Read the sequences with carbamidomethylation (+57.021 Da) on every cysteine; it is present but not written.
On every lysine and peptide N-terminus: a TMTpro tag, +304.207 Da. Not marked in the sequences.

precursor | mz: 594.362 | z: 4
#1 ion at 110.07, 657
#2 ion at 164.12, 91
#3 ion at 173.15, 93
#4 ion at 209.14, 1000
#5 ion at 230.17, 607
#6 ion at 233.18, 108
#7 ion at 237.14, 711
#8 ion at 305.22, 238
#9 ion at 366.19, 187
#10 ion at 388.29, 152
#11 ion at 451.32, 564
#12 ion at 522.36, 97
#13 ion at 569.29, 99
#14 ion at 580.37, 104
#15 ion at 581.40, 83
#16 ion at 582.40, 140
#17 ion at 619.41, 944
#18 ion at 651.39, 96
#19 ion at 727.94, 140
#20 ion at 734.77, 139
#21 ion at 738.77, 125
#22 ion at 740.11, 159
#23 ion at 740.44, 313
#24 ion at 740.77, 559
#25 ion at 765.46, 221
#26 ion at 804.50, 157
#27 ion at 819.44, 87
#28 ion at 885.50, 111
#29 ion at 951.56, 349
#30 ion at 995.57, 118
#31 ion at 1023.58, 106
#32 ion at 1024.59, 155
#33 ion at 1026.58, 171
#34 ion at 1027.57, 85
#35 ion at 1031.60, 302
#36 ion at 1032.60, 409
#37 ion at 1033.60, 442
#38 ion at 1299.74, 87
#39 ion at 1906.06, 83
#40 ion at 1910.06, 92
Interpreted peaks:
451.32  y1 +K
580.37  y2 +E
651.39  y3 +A
765.46  y4 +N
819.44  y10++
305.22  tag ion
Peptide: KGPGKNDNAEK [0.90]
Formula: C79[13C]28H180N20[15N]8O30
Bonds covered: 5 of 10
Precursor neutral mass: 2373.419 Da
Residues whose order the peaks leave open: G2-D7

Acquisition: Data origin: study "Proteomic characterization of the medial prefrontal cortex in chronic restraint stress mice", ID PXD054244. Source species: Mus musculus. Conditions of this sample: material: medial prefrontal cortex. The protein sample was treated with trypsin for digestion. The instrument was Orbitrap Fusion Lumos.